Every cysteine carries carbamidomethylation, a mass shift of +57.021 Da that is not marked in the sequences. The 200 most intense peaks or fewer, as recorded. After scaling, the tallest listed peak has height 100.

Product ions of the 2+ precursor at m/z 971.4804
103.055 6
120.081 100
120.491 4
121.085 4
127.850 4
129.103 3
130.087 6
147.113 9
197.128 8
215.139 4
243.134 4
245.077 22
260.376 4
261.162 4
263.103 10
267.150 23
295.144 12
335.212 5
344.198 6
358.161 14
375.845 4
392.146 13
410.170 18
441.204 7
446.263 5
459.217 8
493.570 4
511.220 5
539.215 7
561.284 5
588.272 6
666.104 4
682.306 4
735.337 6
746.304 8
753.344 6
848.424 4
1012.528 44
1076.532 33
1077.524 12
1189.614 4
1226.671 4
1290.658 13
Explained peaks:
  147.113 y1 +K
  446.263 y4 +DAL
  561.284 y5 +D
  1076.532 y10
  1189.614 y11 +L
  1290.658 y12 +T
  295.144 b2 +FF
  410.170 b3 +D
  539.215 b4 +E
  753.344 b6 +LT
  129.103 y1-H2O
  130.087 y1-NH3
  1012.528 y10-CH4SO
  1226.671 y12-CH4SO
  735.337 b6-H2O
  848.424 b7-H2O
  267.150 a2
  511.220 a4
  197.128 int(LT-H2O)
  215.139 int(LT)
  243.134 int(EL)
  245.077 int(DE)
  263.103 int(FD)
  358.161 int(DEL)
  392.146 int(FDE)
  120.081 F immonium
  121.085 F immonium isotope
Candidate: FFDELTLPSAM[Oxidation]LDDALK
Confidence: 99%
Competing matches: none
Modified residues: oxidation on M11
Calculated mass: 1940.9441 Da
Mass error: +1.1 ppm
Bond coverage: 9 of 16
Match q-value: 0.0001
From protein: UvrABC system protein A (uvrA2, Q0K0W6)
Measured neutral mass: 1940.946 Da

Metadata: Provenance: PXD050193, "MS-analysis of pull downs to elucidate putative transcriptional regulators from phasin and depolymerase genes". Organism of origin: Cupriavidus necator H16. Conditions of this sample: strain: Re2058/pCB113 (derived from H16); material: promoter pull-down eluate from crude protein extract; medium: mineral salts medium with canola oil and urea; treatment: promoter DNA pull-down. The protease here was trypsin. The measurements were made on Q Exactive HF. Where isotope peaks gave a fragment's charge, it was converted to its singly charged m/z.